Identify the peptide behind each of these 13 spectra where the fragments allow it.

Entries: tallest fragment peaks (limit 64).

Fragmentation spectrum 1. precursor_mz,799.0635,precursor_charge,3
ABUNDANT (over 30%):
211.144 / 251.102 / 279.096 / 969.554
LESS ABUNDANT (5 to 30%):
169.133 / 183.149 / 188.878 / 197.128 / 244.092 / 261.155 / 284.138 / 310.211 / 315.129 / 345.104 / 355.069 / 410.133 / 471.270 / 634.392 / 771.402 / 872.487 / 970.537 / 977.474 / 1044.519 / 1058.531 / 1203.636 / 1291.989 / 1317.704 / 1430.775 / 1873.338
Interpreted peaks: {"a2": 251.102, "y8": 969.554, "b2": 279.096, "y11": 1317.704, "y12": 1430.775, "y10": 1203.636, "y2": 261.155, "NEA internal": 315.129, "NE internal": 244.092, "y13-NH3++": 771.402, "y7": 872.487, "b3": 410.133, "y5": 634.392}
Candidates: {"DYMNEALQLNSFPTHFILNK": "good"}
Chemical formula: C109H163N27O32S; Monoisotopic mass: 2394.1678 Da; Bond coverage: 9 of 19; Residues the ladder does not order: D1-Y2, N4-Q8, S11-F12, T14-H15, F16-L18, N19-K20

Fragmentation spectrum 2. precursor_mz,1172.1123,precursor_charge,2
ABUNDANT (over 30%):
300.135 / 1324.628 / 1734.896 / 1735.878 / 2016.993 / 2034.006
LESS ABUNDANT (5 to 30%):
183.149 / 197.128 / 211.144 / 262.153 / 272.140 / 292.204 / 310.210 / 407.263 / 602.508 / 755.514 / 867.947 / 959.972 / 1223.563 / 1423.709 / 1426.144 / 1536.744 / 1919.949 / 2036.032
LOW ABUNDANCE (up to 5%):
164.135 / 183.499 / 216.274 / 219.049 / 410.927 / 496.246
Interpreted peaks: none made
Candidates: unassigned

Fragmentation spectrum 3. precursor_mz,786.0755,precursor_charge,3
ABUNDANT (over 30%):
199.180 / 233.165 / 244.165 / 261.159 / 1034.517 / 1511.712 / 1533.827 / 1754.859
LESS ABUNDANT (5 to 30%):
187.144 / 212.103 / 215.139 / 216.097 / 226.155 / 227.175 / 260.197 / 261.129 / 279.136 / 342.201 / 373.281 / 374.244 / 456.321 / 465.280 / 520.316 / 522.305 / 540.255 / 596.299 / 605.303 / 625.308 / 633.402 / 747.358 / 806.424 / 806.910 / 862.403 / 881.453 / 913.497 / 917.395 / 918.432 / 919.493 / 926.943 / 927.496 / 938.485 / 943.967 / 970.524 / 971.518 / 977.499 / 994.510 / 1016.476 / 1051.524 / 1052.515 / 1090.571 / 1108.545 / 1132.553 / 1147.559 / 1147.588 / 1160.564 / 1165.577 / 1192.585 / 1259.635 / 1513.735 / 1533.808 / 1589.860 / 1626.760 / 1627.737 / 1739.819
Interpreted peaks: {"y2": 244.165, "a2": 233.165, "y17": 1754.859, "b2": 261.159, "b3": 374.244, "y11": 1160.564, "LLD internal": 342.201, "y12": 1259.635, "y2-H2O": 226.155, "y18-NH3++": 926.943}
Candidates: {"FILLDPNGNIVSSDATRPSDPK": "good"}
Chemical formula: C103H166N28O35; Monoisotopic mass: 2355.2070 Da; Bond coverage: 6 of 21; Source protein: Alkyl hydroperoxide reductase/ Thiol specific antioxidant/ Mal allergen (Fjoh_1249, A5FKJ3); Residues: 300-321; Species: Flavobacterium johnsoniae; Residues the ladder does not order: F1-I2, L4-D5, P6-I10, S12-D20, P21-K22

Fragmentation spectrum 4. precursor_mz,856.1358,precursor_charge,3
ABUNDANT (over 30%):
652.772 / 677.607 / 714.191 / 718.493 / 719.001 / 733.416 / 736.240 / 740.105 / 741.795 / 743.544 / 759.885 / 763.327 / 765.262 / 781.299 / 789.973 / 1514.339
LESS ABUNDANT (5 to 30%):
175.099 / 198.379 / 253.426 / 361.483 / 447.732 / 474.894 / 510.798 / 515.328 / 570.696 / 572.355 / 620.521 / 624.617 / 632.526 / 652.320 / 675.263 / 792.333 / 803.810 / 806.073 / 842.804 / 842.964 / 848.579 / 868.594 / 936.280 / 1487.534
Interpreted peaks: none made
Candidates: unknown

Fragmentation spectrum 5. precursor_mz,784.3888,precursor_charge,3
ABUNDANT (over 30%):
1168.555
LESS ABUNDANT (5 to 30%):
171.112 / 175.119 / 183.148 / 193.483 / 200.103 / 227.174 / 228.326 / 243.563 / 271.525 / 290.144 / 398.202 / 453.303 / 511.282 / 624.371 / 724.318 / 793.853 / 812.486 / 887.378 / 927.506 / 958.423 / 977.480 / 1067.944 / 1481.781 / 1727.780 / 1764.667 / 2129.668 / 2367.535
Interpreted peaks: {"y10": 1168.555, "y8": 958.423, "y2": 290.144, "y7": 887.378, "y15": 1727.780, "y6": 724.318, "y1": 175.119, "a2": 171.112, "y17++": 977.480, "LI internal": 227.174, "b5": 511.282, "b6": 624.371, "AQ internal": 200.103, "b4": 398.202}
Candidates: {"TPAQLISDNDKPLAYGYVDDR": "good"}
Chemical formula: C103H159N27O36; Monoisotopic mass: 2350.1441 Da; Bond coverage: 9 of 20; Residues the ladder does not order: T1-Q4, S7-K11, P12-L13, G16-D19

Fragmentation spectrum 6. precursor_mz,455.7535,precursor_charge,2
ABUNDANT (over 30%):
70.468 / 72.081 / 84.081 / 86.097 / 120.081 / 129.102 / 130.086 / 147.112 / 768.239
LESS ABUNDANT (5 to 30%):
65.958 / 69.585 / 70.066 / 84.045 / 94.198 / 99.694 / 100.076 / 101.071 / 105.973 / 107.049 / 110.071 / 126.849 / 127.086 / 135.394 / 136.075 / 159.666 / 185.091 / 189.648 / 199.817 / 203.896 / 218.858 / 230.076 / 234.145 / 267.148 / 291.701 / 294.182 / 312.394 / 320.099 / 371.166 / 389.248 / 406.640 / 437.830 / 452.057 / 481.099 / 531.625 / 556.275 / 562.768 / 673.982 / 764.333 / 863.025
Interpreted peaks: none made
Candidates: unassigned

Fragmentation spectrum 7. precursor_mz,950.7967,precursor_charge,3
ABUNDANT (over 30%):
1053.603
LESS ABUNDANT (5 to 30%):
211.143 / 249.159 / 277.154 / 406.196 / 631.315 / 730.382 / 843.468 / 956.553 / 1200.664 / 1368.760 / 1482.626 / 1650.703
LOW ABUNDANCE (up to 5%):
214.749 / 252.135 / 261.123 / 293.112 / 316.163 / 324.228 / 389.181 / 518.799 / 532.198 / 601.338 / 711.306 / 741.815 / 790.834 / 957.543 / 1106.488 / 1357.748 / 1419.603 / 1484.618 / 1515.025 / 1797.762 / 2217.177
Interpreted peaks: {"y9": 1053.603, "y12": 1368.760, "y6": 730.382, "y7": 843.468, "a2": 249.159, "y5": 631.315, "b13": 1482.626, "y10": 1200.664, "b2": 277.154, "b3": 406.196, "y8": 956.553, "PL internal": 211.143, "b15": 1650.703, "b16": 1797.762, "YE internal": 293.112, "y5++": 316.163, "b13++": 741.815, "y9-NH3++": 518.799, "PLL internal": 324.228}
Candidates: {"LYELDGYGHGM(+15.99)TEPAFPLLVNEVNR": "good"}
Chemical formula: C128H192N32O40S; Monoisotopic mass: 2849.3694 Da; Bond coverage: 9 of 24; Source protein: Acetyl esterase/lipase (SAMN05444388_10663, A0A1M5PUU5); Residues: 243-267; Species: Flavobacterium johnsoniae; Residues the ladder does not order: L1-Y2, L4-E13, P14-A15, N21-R25

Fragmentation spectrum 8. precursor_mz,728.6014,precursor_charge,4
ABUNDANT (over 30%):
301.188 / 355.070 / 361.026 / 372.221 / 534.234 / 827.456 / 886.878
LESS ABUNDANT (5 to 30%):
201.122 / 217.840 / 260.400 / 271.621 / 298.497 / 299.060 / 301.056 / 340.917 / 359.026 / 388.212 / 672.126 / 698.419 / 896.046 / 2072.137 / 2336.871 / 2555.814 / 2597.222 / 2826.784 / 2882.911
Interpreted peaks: {"y3": 301.188, "b16++": 886.878, "y8": 827.456, "b14+++": 534.234, "y4": 372.221, "y7": 698.419}
Candidates: {"NHKEEM(+15.99)SQLTGQNSGDVNVEINVAPGK": "tentative"}

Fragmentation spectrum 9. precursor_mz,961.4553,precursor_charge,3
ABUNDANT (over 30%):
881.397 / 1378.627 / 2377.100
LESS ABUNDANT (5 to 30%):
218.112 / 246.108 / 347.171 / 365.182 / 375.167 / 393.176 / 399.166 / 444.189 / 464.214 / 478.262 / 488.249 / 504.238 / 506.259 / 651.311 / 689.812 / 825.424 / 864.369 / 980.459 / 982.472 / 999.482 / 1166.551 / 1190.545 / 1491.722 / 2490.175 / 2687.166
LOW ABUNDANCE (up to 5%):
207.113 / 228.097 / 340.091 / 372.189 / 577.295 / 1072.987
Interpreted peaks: {"y11": 1378.627, "y7": 881.397, "y20": 2377.100, "y9": 1166.551, "y21": 2490.175, "b3": 246.108, "y5": 651.311, "b4-H2O": 375.167, "y8": 980.459, "a4": 365.182, "PDW internal": 399.166, "b4": 393.176, "b5": 506.259, "y11++": 689.812, "y12": 1491.722, "a5": 478.262, "a3": 218.112, "y4": 504.238, "y7-NH3": 864.369, "b5-H2O": 488.249, "YGDK internal": 464.214, "b3-H2O": 228.097, "y3-H2O": 372.189}
Candidates: {"TGSFISSTFYGDKLPDWVTEFNNEK": "good"}
Chemical formula: C132H188N30O43; Monoisotopic mass: 2881.3447 Da; Bond coverage: 10 of 24; Source protein: Predicted pyrophosphatase or phosphodiesterase, AlkP superfamily (SAMN05444388_102662, A0A1M5JRF8); Residues: 176-200; Species: Flavobacterium johnsoniae; Residues the ladder does not order: T1-S3, S6-K13, P15-D16, T19-E20, N22-K25

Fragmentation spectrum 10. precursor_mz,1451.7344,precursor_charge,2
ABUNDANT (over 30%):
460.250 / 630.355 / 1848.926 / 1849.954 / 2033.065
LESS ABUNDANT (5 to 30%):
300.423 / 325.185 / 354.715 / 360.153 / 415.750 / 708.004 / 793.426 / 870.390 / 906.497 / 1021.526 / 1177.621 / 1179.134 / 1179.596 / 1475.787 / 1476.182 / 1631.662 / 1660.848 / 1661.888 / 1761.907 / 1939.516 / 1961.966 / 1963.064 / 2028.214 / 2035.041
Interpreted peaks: {"y4": 460.250, "y20": 2033.065, "y18": 1848.926, "y6": 630.355, "y17": 1761.907, "y8": 906.497, "y9": 1021.526, "y14": 1475.787, "PFD internal": 360.153, "PNI internal": 325.185, "y16": 1660.848, "y11": 1177.621, "y7": 793.426, "b8": 870.390, "y23++": 1179.134}
Candidates: {"DAPFDPNIALSTGQGLQGVDIYGLPSTR": "good"}
Chemical formula: C128H200N34O43; Monoisotopic mass: 2901.4509 Da; Bond coverage: 12 of 27; Residues the ladder does not order: D1-D5, P6-I8, A9-L10, G13-Q14, G15-Q17, G18-V19, G23-L24, P25-R28

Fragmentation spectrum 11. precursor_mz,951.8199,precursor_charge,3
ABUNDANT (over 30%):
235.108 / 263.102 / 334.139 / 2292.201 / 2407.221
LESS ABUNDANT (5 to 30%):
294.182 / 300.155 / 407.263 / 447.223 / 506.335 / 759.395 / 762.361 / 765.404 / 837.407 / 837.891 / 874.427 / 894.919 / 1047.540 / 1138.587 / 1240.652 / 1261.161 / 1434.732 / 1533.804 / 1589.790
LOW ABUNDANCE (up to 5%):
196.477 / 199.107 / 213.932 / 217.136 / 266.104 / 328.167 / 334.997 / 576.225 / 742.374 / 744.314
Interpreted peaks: {"y20": 2292.201, "b2": 263.102, "b3": 334.139, "a2": 235.108, "y21": 2407.221, "y12": 1434.732, "y2": 294.182, "y13": 1533.804, "y3": 407.263, "y18++": 1047.540, "y10": 1240.652, "y4": 506.335, "AID internal": 300.155, "b4": 447.223, "PT internal": 199.107}
Candidates: {"DFAIDPTGNYLLVGHQYTNDIVIFK": "good"}
Chemical formula: C133H197N31O39; Monoisotopic mass: 2852.4385 Da; Bond coverage: 11 of 24; Residues the ladder does not order: D1-F2, P6-T7, G8-L12, G14-H15, Q16-I21, F24-K25

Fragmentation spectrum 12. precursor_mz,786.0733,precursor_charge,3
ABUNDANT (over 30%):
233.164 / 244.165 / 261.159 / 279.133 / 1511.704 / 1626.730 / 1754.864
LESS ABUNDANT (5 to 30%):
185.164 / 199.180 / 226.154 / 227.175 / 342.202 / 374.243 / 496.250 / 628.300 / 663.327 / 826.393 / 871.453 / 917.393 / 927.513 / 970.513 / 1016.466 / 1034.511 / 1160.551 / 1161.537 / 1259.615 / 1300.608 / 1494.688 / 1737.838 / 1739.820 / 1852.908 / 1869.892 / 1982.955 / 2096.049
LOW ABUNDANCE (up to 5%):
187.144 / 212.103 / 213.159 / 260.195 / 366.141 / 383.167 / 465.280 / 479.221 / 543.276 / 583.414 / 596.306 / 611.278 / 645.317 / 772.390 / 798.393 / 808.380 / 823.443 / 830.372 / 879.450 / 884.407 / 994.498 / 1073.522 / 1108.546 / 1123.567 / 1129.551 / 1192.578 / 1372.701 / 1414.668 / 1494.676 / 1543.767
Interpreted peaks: {"y2": 244.165, "y17": 1754.864, "a2": 233.164, "b2": 261.159, "b3": 374.243, "y12": 1259.615, "y18": 1869.892, "IL-CO internal": 199.180, "y11": 1160.551, "LLD internal": 342.202, "y17-NH3": 1737.838, "y2-H2O": 226.154, "IL internal": 227.175, "y20": 2096.049, "y19": 1982.955, "PNGNI internal": 496.250, "IV-CO internal": 185.164, "y8": 871.453, "PNGN internal": 383.167, "y5": 543.276, "PN internal": 212.103, "y10": 1073.522, "y15": 1543.767, "IV internal": 213.159, "y13": 1372.701, "y15++": 772.390}
Candidates: {"FILLDPNGNIVSSDATRPSDPK": "firm"}
Chemical formula: C103H166N28O35; Monoisotopic mass: 2355.2070 Da; Bond coverage: 12 of 21; Source protein: Alkyl hydroperoxide reductase/ Thiol specific antioxidant/ Mal allergen (Fjoh_1249, A5FKJ3); Residues: 300-321; Species: Flavobacterium johnsoniae; Residues the ladder does not order: F1-I2, P6-N7, G8-N9, S13-D14, A15-R17, P18-D20, P21-K22

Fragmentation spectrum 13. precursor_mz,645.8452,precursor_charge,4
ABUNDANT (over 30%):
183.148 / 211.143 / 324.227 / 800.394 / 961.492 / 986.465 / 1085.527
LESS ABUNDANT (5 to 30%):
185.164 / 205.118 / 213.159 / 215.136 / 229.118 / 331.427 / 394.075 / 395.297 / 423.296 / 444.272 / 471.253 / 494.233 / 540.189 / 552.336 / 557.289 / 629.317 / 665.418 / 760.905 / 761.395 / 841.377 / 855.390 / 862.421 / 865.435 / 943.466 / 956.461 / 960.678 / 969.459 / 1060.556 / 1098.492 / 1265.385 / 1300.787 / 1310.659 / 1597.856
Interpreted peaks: none made
Candidates: none found

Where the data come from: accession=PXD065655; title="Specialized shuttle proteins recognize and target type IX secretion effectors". Species sampled: Flavobacterium johnsoniae. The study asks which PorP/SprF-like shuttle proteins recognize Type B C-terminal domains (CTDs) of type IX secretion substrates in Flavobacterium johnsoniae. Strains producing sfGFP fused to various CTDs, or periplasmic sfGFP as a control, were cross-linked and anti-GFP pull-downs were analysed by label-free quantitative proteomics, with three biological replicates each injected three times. Proteolytic enzyme: trypsin. Mass spectrometer: Q Exactive Plus. Fragment peaks have been charge-reduced to 1+ wherever their charge could be determined.